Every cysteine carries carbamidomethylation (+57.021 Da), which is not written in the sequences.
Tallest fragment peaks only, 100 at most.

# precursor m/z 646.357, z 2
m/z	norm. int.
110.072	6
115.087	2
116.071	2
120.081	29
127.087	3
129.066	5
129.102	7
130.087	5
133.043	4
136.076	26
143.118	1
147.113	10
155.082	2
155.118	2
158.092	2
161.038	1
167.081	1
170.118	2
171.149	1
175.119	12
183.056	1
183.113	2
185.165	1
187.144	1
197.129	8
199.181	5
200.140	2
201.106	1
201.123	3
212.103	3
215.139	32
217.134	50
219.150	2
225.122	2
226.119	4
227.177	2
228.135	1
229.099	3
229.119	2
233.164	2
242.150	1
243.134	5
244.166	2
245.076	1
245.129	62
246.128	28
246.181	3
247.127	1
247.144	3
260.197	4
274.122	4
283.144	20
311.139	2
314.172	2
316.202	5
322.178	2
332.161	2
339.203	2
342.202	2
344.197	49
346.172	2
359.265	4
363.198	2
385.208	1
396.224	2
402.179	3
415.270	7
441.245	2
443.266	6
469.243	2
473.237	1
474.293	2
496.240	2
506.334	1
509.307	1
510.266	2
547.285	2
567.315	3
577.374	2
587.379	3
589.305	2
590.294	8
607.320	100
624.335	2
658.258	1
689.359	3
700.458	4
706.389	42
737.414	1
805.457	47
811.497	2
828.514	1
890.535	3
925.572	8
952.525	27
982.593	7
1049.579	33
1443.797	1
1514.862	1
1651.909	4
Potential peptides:
#1 EIPFVVPFSTR, 0.99
Modifications: none | Calculated mass: 1290.6972 Da | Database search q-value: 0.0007 | Measured neutral mass: 1290.699 Da | Order not fixed by the main ion series: E1-I2, S9-T10
Fragment ions:
F immonium: 120.081
y1-NH3: 158.092
y1: 175.119
int. VP: 197.129
a2: 215.139
int. PF-CO: 217.134
int. FV-CO: 219.150
b2-H2O: 225.122
b2: 243.134
int. PF: 245.129
int. FV: 247.144
b3-H2O: 322.178
int. PFS: 332.161
int. PFV: 344.197
y3-NH3: 346.172
y3: 363.198
int. PFVV: 443.266
b4-H2O: 469.243
y4: 510.266
y5-H2O: 589.305
y5-NH3: 590.294
y5: 607.320
y6-NH3: 689.359
y6: 706.389
y7: 805.457
y8: 952.525
y9: 1049.579

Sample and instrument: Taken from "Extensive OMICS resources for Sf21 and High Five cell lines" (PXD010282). The study covers Spodoptera frugiperda and Trichoplusia ni. Digest: trypsin. Where isotope peaks gave a fragment's charge, it was converted to its singly charged m/z.